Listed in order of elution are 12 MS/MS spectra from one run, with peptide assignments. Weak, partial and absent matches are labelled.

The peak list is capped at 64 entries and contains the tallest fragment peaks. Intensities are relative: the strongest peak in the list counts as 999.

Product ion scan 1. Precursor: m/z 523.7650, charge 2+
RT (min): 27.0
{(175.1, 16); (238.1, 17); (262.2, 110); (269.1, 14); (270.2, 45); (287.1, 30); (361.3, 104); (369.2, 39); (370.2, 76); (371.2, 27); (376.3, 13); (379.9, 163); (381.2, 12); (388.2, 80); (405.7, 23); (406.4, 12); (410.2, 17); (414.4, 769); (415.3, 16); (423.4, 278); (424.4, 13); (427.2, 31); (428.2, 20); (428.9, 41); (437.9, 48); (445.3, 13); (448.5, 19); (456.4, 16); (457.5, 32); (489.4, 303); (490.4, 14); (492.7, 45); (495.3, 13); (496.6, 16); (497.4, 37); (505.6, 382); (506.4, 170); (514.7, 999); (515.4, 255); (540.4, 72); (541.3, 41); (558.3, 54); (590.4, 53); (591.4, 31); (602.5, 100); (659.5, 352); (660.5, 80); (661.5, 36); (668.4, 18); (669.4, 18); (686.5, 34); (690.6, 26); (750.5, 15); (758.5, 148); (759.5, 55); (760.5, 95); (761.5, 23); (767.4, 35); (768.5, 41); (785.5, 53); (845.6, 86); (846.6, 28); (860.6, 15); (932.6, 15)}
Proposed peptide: N(+0.98)GNTGIQVSR (confidence 80%); NGN(+0.98)TGIQVSR (confidence 15%)
Marked peaks (top candidate):
514.7: precursor-H2O^2
659.5: y6
489.4: y4
262.2: y2
361.3: y3
602.5: y5
760.5: y7
660.5: y6 M+1
388.2: b4
370.2: b4-H2O
540.4: b6-H2O
558.3: b6
785.5: b8
437.9: y8^2
270.2: b3-NH3
768.5: b8-NH3
767.4: b8-H2O
686.5: b7
427.2: b5-H2O
287.1: b3
761.5: y7 M+1
490.4: y4 M+1
445.3: b5

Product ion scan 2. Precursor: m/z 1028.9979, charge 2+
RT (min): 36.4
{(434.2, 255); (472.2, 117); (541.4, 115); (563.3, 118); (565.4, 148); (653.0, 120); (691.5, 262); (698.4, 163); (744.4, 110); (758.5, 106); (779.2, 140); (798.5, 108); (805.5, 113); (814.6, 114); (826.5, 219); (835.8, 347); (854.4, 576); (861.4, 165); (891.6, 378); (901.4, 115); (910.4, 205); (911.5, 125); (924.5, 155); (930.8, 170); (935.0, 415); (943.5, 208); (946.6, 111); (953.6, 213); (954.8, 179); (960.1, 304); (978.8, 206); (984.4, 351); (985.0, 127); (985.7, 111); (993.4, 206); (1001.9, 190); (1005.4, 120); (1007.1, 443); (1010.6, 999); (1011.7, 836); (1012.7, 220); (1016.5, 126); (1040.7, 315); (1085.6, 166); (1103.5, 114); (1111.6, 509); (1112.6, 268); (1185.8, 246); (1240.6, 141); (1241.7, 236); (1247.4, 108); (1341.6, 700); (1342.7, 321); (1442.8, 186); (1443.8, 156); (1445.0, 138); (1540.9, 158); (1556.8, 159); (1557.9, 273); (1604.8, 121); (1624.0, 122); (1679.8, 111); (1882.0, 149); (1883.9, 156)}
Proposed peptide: VASELNTTEASVYKEGSDR with an M+1 precursor (confidence 99%)
Elemental formula: C85H138N24O35
Matched intensity: 41%
Residues the ladder does not order: V1-A2, S3-E4, S17-D18
Marked peaks:
1341.6: y12
854.4: y7
1111.6: y10
835.8: y15^2
1342.7: y12 M+1
1040.7: y9
1112.6: y10 M+1
691.5: y6
434.2: y4
953.6: y8
943.5: y17^2
1442.8: y13
1085.6: b11-H2O
698.4: b7-NH3
1556.8: y14
1443.8: y13 M+1
1882.0: b18
1240.6: y11
779.2: y14^2
1016.5: b10
1604.8: b15-H2O
563.3: y5
472.2: a5
1103.5: b11
1679.8: b16
798.5: b8-H2O

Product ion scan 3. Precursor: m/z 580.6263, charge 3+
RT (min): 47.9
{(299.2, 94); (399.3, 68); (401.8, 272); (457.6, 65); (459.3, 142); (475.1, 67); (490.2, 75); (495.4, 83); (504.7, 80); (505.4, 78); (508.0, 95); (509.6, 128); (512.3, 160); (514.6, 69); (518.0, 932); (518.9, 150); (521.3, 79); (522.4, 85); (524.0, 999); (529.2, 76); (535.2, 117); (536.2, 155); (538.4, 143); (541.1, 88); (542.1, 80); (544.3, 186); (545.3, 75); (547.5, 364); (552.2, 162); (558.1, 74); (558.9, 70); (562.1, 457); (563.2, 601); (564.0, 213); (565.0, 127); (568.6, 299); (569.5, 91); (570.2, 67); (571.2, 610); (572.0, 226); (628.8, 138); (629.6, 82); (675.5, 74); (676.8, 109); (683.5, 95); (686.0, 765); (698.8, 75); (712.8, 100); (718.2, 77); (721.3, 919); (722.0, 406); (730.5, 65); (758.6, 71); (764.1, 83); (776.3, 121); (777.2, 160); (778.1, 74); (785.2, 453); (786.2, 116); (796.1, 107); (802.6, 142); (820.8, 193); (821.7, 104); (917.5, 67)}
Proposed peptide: VAQAN(+0.98)TPLDAEGHFIR (confidence 85%)
Elemental formula: C76H118N22O25
Matched intensity: 33%
Residues the ladder does not order: T6-P7, L8-A10, E11-R16
Marked peaks:
524.0: y14^3
721.3: y13^2
686.0: y12^2
785.2: y14^2
547.5: b11-H2O^2
820.8: y15^2
628.8: y11^2
683.5: b7
299.2: b3
529.2: y9^2
758.6: y6

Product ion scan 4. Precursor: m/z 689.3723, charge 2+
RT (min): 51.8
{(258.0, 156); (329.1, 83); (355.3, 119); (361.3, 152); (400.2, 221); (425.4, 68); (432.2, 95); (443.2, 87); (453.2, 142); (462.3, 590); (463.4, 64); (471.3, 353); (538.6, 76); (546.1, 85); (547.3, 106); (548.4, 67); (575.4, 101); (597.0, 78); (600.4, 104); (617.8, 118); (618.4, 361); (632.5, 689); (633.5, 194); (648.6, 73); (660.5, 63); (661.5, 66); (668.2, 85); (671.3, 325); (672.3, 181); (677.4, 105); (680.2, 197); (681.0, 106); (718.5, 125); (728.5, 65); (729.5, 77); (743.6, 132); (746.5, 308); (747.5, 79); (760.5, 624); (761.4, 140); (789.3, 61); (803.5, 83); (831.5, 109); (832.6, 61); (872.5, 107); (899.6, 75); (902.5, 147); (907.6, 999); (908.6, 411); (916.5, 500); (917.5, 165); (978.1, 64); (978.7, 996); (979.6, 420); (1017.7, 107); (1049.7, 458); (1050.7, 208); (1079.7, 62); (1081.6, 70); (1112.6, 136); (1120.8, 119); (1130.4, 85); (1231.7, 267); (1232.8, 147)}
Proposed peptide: AGEAAAFQGITLTK (confidence 99%)
Elemental formula: C61H100N16O20
Matched intensity: 76%
Residues the ladder does not order: A1-E3, L12-T13
Marked peaks:
907.6: y8
978.7: y9
632.5: y6
760.5: y7
462.3: y4
916.5: b10
1049.7: y10
979.6: y9 M+1
908.6: y8 M+1
618.4: b7
471.3: b6
746.5: b8
1231.7: b13
400.2: b5
1050.7: y10 M+1
633.5: y6 M+1
917.5: b10 M+1
361.3: y3
1232.8: b13 M+1
453.2: b6-H2O
761.4: y7 M+1
1112.6: b12-H2O
743.6: y7-NH3
1120.8: y11
1017.7: b11
600.4: b7-H2O
575.4: y5
443.2: a6
329.1: b4
803.5: b9
747.5: b8 M+1
729.5: b8-NH3
899.6: b10-NH3
728.5: b8-H2O
463.4: y4 M+1

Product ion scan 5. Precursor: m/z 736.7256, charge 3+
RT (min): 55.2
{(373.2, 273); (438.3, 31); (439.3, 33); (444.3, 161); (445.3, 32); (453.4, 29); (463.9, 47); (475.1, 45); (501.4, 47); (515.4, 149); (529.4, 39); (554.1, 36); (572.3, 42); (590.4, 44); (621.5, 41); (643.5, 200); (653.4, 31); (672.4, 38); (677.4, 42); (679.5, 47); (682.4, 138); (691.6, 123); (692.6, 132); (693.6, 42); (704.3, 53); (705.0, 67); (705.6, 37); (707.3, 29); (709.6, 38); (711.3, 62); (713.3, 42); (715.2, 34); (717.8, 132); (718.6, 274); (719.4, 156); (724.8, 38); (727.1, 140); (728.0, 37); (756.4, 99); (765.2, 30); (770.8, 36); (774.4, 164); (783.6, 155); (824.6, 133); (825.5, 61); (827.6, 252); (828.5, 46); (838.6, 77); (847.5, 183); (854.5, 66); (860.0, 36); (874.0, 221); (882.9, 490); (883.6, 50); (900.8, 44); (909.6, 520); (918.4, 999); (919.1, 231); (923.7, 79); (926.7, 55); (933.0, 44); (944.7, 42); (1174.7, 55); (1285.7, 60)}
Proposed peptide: RADGTPLIVN(+0.98)DEVAIQAAPTR (confidence 95%)
Elemental formula: C94H158N28O33
Matched intensity: 66%
Residues the ladder does not order: R1-T5, P6-I8, N10-E12, P19-R21
Marked peaks:
918.4: b18^2
909.6: b18-H2O^2 or y9-NH3
882.9: b17^2
373.2: y3
827.6: y8
874.0: b17-H2O^2
643.5: y6
847.5: b16^2
444.3: y4
783.6: b15^2
515.4: y5
727.1: b14^2
682.4: b13-H2O^2
824.6: b8
691.6: b13^2
756.4: y7
923.7: b9
854.5: y16^2
825.5: b8 M+1
1285.7: y12
926.7: y9
463.9: y9^2
501.4: b5
828.5: y8 M+1
445.3: y4 M+1

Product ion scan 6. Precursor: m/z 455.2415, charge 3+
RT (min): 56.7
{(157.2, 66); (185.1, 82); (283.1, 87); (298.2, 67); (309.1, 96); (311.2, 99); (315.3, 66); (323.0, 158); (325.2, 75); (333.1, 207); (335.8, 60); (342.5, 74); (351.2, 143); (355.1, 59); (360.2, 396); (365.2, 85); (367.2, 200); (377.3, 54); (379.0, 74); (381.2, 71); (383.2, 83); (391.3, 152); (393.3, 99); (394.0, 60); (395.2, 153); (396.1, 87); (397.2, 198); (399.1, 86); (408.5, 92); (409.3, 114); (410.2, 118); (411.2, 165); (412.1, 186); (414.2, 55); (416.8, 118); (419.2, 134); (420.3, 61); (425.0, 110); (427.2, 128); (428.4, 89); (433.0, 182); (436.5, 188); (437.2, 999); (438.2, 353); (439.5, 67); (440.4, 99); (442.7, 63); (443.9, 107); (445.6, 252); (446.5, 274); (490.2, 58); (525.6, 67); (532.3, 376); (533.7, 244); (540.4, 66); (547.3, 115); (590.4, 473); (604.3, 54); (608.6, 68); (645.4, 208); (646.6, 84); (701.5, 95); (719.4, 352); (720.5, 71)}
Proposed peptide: ALLYAIN(+0.98)GGVDEK (confidence 99%)
Elemental formula: C61H98N14O21
Matched intensity: 30%
Residues the ladder does not order: A1-L2, Y4-A5, D11-K13
Marked peaks:
590.4: y11^2
360.2: y7^2
532.3: b5
719.4: y7
645.4: b6
391.3: y3
416.8: y8^2
547.3: y5
409.3: b8^2
646.6: b6 M+1
185.1: b2
720.5: y7 M+1
298.2: b3
157.2: a2
490.2: y4
604.3: y6

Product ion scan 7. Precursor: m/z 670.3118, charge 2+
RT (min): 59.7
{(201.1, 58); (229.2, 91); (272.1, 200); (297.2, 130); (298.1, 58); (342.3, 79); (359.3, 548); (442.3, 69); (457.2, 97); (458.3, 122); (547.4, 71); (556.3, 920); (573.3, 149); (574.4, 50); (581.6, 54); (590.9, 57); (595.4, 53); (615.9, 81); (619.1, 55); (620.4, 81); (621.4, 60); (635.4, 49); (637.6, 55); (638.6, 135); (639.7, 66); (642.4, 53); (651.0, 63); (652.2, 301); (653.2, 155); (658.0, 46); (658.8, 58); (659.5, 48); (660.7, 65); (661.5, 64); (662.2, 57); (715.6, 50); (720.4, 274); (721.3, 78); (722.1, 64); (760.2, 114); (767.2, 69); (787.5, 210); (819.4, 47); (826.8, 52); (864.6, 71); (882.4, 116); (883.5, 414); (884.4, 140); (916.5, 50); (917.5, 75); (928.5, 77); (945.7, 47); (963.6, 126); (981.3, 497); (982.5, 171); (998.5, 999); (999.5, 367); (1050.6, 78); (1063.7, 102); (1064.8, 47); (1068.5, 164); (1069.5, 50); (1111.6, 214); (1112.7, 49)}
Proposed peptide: N(+0.98)LIDYM(+15.99)DVSPR (confidence 98%)
Elemental formula: C57H90N14O21S
Matched intensity: 66%
Residues the ladder does not order: N1-L2, P10-R11
Marked peaks:
998.5: y8
556.3: y9^2
359.3: y3
981.3: b8
883.5: y7
999.5: y8 M+1
720.4: y6
1111.6: y9
272.1: y2
982.5: b8 M+1
1068.5: b9
573.3: y5
884.4: y7 M+1
458.3: y4
882.4: b7
457.2: b4
229.2: b2
620.4: b5
721.3: y6 M+1
1050.6: b9-H2O
442.3: y7^2
201.1: a2
574.4: y5 M+1
1069.5: b9 M+1
1112.7: y9 M+1

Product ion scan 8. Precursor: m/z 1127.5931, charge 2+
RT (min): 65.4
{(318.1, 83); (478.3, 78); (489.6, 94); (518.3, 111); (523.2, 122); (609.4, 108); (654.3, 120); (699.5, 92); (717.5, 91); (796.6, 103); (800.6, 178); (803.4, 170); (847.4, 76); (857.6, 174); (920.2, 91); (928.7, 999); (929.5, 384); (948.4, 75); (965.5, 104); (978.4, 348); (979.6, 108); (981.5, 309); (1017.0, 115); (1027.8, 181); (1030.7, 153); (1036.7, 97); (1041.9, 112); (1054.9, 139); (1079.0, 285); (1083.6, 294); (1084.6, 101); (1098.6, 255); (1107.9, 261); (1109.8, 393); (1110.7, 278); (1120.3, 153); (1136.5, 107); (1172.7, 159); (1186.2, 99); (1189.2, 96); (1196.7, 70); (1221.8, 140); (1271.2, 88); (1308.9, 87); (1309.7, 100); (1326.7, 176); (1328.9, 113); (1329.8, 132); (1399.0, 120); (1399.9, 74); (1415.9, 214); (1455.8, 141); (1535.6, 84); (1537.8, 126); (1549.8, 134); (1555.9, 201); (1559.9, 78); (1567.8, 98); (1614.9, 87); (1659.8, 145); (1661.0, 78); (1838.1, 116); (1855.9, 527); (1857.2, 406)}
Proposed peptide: VSLVPVDESGN(+0.98)EVAGTPIAGTIK (confidence 98%)
Elemental formula: C98H164N24O36
Matched intensity: 43%
Residues the ladder does not order: V1-L3, P5-V6, D7-E8, G10-N11, P17-I18, A19-K23
Marked peaks:
928.7: y10
1855.9: y19
929.5: y10 M+1
978.4: y20^2
1098.6: b11
1415.9: y15
1555.9: b16
1027.8: y11
800.6: y8
1326.7: b13
857.6: y9
1659.8: y17
1537.8: b16-H2O
1838.1: y19-H2O
1328.9: y14
965.5: b10-H2O
1309.7: b13-NH3
489.6: y5
699.5: y7
478.3: b5-H2O
1661.0: y17 M+1

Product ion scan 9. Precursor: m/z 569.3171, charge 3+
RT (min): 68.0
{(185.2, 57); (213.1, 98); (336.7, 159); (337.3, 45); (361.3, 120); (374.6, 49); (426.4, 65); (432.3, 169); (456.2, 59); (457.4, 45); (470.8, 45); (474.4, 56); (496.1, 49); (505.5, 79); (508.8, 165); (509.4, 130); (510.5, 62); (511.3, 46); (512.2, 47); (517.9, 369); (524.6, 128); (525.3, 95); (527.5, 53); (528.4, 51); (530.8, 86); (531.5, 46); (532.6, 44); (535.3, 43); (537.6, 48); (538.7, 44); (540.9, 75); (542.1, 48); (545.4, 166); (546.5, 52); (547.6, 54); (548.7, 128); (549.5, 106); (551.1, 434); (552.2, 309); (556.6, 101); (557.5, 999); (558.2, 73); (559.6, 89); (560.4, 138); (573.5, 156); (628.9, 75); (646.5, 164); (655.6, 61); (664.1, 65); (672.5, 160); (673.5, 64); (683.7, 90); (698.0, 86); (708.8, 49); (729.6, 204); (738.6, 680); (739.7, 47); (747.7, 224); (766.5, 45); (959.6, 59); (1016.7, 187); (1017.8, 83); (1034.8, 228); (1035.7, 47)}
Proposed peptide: LVVNFVN(+0.98)GDTTIATIK (confidence 95%)
Elemental formula: C77H128N18O25
Matched intensity: 35%
Residues the ladder does not order: L1-V2, N7-D9, T14-K16
Marked peaks:
738.6: y14-H2O^2
517.9: y10^2
747.7: y14^2 or y7
432.3: y4
545.4: y5
646.5: y6
672.5: b6
573.5: b5
361.3: y3
213.1: b2
698.0: y13^2
530.8: b10^2
628.9: b12-H2O^2
426.4: b4
959.6: b9
185.2: a2
527.5: y5-H2O
546.5: y5 M+1

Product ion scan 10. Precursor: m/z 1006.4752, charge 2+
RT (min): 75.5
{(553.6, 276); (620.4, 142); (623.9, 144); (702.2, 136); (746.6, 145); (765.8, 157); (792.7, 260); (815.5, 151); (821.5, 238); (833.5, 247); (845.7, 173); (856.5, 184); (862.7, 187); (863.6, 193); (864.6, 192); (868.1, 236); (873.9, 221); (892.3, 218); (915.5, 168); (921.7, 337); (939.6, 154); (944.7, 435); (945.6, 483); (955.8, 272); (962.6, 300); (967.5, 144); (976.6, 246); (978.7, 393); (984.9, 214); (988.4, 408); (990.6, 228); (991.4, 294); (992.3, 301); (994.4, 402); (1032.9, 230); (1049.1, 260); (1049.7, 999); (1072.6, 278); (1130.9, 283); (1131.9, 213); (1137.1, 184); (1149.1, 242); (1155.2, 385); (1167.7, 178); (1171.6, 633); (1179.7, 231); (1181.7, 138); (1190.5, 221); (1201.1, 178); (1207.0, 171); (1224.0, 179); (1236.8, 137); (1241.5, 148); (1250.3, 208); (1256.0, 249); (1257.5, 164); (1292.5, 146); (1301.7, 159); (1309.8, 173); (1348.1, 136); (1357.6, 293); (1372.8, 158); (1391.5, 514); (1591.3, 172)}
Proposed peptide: no reliable match

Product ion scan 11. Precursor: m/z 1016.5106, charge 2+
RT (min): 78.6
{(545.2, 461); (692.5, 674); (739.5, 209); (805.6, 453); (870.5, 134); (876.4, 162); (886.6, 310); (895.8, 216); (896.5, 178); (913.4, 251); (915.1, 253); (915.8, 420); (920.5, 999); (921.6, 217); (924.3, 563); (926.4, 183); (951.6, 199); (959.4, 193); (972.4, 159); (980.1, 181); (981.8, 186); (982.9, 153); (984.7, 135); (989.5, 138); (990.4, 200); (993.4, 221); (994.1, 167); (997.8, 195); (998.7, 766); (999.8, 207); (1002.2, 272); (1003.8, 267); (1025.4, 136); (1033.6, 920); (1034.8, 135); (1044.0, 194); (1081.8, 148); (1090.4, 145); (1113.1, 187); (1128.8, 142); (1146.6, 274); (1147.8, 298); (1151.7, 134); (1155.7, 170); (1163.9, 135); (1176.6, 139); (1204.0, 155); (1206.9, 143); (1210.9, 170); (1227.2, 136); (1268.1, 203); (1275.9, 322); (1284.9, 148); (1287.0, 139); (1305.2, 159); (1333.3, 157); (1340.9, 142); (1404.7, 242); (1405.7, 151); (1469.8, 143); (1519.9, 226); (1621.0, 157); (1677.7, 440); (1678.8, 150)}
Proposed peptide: ALGIGTN(+0.98)EEIIDLFGDEPK (confidence 95%)
Elemental formula: C90H142N20O33
Matched intensity: 41%
Residues the ladder does not order: A1-I4, G15-K19
Marked peaks:
920.5: y8
1033.6: y9
692.5: y6
545.2: y5
805.6: y7
1677.7: y15
1275.9: y11
886.6: b9
1146.6: y10
1404.7: y12
1519.9: y13
921.6: y8 M+1
739.5: b8-H2O
1621.0: y14
1405.7: y12 M+1
1678.8: y15 M+1
1469.8: b14-H2O
1340.9: b13

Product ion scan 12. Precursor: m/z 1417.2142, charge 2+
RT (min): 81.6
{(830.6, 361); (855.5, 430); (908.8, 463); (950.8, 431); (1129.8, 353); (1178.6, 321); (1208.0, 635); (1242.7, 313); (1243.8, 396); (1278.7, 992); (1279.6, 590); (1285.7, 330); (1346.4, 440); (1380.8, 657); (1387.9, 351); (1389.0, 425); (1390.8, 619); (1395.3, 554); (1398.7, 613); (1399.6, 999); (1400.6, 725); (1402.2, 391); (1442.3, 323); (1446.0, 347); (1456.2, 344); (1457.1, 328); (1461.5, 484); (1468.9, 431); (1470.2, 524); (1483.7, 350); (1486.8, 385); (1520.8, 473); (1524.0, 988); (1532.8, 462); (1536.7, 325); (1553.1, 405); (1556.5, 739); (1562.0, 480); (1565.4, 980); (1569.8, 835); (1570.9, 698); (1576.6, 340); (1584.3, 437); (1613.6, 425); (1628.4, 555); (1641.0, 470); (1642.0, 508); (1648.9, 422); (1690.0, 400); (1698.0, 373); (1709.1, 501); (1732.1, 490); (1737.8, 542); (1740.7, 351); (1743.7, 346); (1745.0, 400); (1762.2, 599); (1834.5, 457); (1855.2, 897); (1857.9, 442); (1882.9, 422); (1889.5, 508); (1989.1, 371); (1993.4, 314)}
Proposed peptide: FGEMEVWALEAYGAAYTLQEILTVK with an M+1 precursor (confidence 60%)
Marked peaks:
1278.7: y11
1569.8: y14
1570.9: y14 M+1
1279.6: y11 M+1
1642.0: y15 M+1
1641.0: y15
1882.9: y17
830.6: y7
1483.7: b13

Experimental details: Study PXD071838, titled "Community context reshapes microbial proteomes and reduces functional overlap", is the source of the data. Seven gut bacterial species were grown in YCFA medium with wheat straw fiber or fructose as single cultures, pairwise cultures and four-member consortia to test how community partners reshape each species' proteome. Cell pellets and culture supernatants were profiled by GeLC-MS/MS or fractionated shotgun proteomics. Pellets sonicated, supernatant proteins enriched with StrataClean beads; SDS-PAGE lanes cut and in-gel digested (pairwise pellets: S-Trap plus basic pH RP fractionation). C18 nanoLC 100 min gradient, CID on LTQ Orbitrap, Orbitrap Velos Pro or Orbitrap Elite. Peptides were generated by digestion with trypsin. The experiment used CID for fragmentation. Fragment masses are of low resolution, good to about 0.5 m/z.